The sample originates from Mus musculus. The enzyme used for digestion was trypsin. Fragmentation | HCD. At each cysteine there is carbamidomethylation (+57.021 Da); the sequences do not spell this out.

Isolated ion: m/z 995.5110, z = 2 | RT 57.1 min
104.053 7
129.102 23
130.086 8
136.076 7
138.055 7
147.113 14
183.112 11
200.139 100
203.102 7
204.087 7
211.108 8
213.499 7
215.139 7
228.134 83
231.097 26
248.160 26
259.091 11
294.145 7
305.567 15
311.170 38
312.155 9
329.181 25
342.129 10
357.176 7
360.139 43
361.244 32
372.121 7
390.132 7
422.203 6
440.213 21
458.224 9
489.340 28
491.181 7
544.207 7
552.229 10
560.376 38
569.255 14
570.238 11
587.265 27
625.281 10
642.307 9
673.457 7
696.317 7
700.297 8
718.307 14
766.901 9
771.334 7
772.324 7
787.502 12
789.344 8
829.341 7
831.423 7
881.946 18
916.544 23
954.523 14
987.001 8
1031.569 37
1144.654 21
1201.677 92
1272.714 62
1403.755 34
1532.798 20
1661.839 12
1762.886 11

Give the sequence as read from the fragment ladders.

The precursor appears at m/z 995.5110 with charge 2+; its neutral mass is 1989.007 Da.

y series, C-terminal end first, starting from the mass of water plus a proton (19.018):
y1 147.113: +128.095 = K
y2 248.160: +101.047 = T
y3 361.244: +113.084 = L/I
y4 489.340: +128.096 = K
y5 560.376: +71.036 = A
y6 673.457: +113.081 = L/I
y7 787.502: +114.045 = N
y8 916.544: +129.042 = E
y9 1031.569: +115.025 = D
y10 1144.654: +113.085 = L/I
y11 1201.677: +57.023 = G
y12 1272.714: +71.037 = A
y13 1403.755: +131.041 = M
y14 1532.798: +129.043 = E
y15 1661.839: +129.041 = E
y16 1762.886: +101.047 = T
MH+ - last y ion: 227.13 = a gap that could be A + R, or L/I + N, or Q + V

b ions, from the N-terminus, starting at a proton (1.007):
b2 228.134: +227.127 = a gap that could be A + R, or L/I + N, or Q + V
b3 329.181: +101.047 = T
b4 458.224: +129.043 = E
b5 587.265: +129.041 = E
b6 718.307: +131.042 = M
b7 789.344: +71.037 = A

So far the sequence reads [227.127 Da]TEEMAGLDENLAKLTK, with masses in place of the unread parts. Read L as L or I.

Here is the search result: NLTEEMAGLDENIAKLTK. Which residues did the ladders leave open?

227.127 = NL (calculated 227.127)
Peptide mass: 1989.009 Da (calculated).

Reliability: 99%
Assigned peaks:
104.053,M immonium
129.102,y1-H2O+
130.086,y1-NH3+
147.113,y1+
200.139,a2+
203.102,int. TE-CO
211.108,b2-NH3+
215.139,int. LT
228.134,b2+
231.097,int. TE
248.160,y2+
259.091,int. EE
311.170,b3-H2O+
312.155,b3-NH3+
329.181,b3+
342.129,int. TEE-H2O
357.176,int. ENI
360.139,int. TEE
361.244,y3+
372.121,int. EEM-H2O
390.132,int. EEM
440.213,b4-H2O+
458.224,b4+
489.340,y4+
491.181,int. TEEM
560.376,y5+
569.255,b5-H2O+
570.238,b5-NH3+
587.265,b5+
673.457,y6+
700.297,b6-H2O+
718.307,b6+
766.901,y14++
771.334,b7-H2O+
772.324,b7-NH3+
787.502,y7+
789.344,b7+
829.341,b8-NH3+
831.423,y15++
881.946,y16++
916.544,y8+
987.001,prec-NH3++
1031.569,y9+
1144.654,y10+
1201.677,y11+
1272.714,y12+
1403.755,y13+
1532.798,y14+
1661.839,y15+
1762.886,y16+